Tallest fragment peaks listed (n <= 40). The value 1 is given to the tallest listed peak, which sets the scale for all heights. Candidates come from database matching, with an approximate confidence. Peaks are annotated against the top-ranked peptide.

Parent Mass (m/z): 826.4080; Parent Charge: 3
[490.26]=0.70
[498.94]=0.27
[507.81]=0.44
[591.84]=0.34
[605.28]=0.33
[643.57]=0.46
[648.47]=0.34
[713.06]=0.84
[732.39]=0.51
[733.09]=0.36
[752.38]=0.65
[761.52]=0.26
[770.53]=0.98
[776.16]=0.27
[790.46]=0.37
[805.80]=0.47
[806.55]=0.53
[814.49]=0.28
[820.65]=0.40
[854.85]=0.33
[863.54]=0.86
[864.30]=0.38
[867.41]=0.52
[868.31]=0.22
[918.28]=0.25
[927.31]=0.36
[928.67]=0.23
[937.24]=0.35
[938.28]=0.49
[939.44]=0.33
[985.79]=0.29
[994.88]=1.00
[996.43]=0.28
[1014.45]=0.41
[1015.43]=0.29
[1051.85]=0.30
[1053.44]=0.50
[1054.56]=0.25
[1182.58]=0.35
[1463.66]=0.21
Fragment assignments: 490.26 y(2), 498.94 b(6)-18^2, 507.81 b(6)^2, 591.84 y(8)^2 or b(8)^2, 605.28 y(3), 648.47 y(9)^2 or b(9)^2, 713.06 b(10)^2, 732.39 y(11)^2, 752.38 y(4), 761.52 b(11)-18^2, 770.53 b(11)^2, 776.16 y(12)^2, 790.46 b(4), 805.80 b(12)^2, 820.65 prec-18^3, 863.54 b(13)^2, 867.41 y(5), 868.31 y(5) iso1, 918.28 y(14)^2, 927.31 b(5), 937.24 b(14)^2, 985.79 b(15)-18^2 or b(15)-17^2, 994.88 b(15)^2, 996.43 b(6)-18, 1014.45 b(6), 1015.43 b(6) iso1, 1051.85 b(16)^2, 1053.44 y(7), 1054.56 y(7) iso1, 1182.58 b(8) or y(8), 1463.66 y(11)
Candidates, best first:
- [TMT6plex]-FHEFHSPALEDADFDNK[TMT6plex], probability 99%
Elemental formula: C107[13C]8H163N25[15N]2O34
Mass error: -1.7 ppm
Neutral mass: 2476.202 Da
Order not shown by the fragments: F1-E3, P7-E10

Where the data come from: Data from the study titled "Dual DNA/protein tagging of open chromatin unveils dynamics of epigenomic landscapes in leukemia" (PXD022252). The sample is from Homo sapiens. The study introduces iDAPT, a combined transposase/peroxidase method that tags DNA and proteins at accessible chromatin, and uses iDAPT-MS to identify proteins bound to open chromatin. It was applied to human leukemia cell lines, including granulocytic differentiation of acute promyelocytic leukemia cells. Conditions are multiplexed by TMT labelling within each run. Sample details: material: nuclear lysate; extract: streptavidin enrichment of biotin-tagged chromatin proteins. The digesting enzyme was trypsin. Fragmentation: CID; instrument: LTQ Orbitrap. Expect fragment mass errors of up to 0.5 m/z.